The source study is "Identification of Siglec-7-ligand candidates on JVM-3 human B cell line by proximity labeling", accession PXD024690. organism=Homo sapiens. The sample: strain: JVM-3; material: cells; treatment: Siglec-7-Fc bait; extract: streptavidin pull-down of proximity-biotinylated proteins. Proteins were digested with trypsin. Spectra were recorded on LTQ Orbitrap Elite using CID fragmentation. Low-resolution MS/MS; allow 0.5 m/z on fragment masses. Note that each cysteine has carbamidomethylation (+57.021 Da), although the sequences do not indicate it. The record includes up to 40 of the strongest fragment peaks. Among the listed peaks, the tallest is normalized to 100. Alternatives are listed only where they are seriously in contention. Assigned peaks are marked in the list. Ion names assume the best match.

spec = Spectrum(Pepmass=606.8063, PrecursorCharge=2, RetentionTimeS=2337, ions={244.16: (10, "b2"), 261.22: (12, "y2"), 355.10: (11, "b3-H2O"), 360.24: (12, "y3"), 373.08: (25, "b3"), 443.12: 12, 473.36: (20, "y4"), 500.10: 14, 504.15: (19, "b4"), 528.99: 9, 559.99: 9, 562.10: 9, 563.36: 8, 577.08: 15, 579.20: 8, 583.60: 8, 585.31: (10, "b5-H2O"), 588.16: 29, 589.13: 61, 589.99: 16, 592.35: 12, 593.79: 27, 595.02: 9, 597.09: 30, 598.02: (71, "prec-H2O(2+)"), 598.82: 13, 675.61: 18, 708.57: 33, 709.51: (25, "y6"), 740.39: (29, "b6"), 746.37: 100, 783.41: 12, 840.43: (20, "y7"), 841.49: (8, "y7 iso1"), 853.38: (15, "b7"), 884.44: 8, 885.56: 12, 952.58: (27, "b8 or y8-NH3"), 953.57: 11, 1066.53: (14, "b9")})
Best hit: (+27.99)-SQEMVHLVNK (80%) or S(+27.99)QEMVHLVNK (5%) or another sequence or form (15%)
Protein's organism: Homo sapiens